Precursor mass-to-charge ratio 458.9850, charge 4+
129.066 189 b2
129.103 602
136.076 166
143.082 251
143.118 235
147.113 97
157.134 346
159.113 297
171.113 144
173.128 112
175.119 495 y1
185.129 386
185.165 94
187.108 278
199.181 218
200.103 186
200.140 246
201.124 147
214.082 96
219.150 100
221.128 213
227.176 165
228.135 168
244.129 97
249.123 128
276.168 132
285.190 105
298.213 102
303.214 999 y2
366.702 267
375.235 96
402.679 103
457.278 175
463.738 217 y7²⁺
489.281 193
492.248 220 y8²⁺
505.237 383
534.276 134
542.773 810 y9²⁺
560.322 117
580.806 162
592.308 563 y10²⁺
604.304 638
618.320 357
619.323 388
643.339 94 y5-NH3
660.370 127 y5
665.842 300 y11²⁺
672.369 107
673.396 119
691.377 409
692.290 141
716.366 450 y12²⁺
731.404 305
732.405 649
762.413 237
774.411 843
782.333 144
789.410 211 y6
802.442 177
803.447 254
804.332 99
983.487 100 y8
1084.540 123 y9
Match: AGSSVTFVTGHEEIDKR (very strong, 99%)
Backbone bonds with an ion: 11 of 16
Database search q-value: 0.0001
Residues whose order the peaks leave open: A1-G2, S3-V5, E13-D15

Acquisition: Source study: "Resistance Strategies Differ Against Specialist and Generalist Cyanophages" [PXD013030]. Sample conditions: organism: Synechococcus; treatment: cyanophage infection. Digested with trypsin. Acquisition: HCD on Q Exactive.